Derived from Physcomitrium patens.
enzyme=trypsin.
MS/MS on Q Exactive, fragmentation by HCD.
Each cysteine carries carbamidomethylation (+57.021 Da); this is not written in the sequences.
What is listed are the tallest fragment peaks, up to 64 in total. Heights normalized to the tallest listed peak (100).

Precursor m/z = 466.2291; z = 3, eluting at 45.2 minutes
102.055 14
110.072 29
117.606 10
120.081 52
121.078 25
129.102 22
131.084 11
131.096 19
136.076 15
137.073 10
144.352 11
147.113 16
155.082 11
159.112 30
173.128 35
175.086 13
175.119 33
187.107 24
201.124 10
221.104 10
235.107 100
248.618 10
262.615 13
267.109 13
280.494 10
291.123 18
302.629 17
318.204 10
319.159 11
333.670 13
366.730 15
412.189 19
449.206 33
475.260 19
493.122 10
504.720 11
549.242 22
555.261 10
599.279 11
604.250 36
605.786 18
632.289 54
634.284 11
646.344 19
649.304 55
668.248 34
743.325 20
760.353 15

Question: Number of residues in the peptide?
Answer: Its length is 13 residues.

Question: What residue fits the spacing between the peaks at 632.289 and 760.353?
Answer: The residue mass of glutamine (Q) is 128.059, which matches the gap of 128.064.

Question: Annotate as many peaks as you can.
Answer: y(1) (147.113), y(3) (319.159), y(6) (632.289), y(7) (760.353), y(8)^2 (449.206), y(10)^2 (549.242), y(11)^2 (605.786), y(12)^2 (649.304), b(2) (187.107), y(1)-H2O (129.102), y(7)-NH3 (743.325), y(9)-H2O^2 (504.720), a(2) (159.112), imm E (102.055), imm H (110.072)

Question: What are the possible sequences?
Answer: {"VSLAEHQPSEGDK": "99%"}

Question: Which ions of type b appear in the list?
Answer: b2.

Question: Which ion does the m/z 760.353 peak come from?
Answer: The ion y(7) accounts for m/z 760.353: the last 7 residues (QPSEGDK), charge 1+.

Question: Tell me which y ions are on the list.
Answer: y1, y3, y6, y7, y8, y10, y11 and y12.

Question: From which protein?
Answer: Rubisco LSMT substrate-binding domain-containing protein (LOC112287952, A0A2K1JZJ2), residues 114 to 126.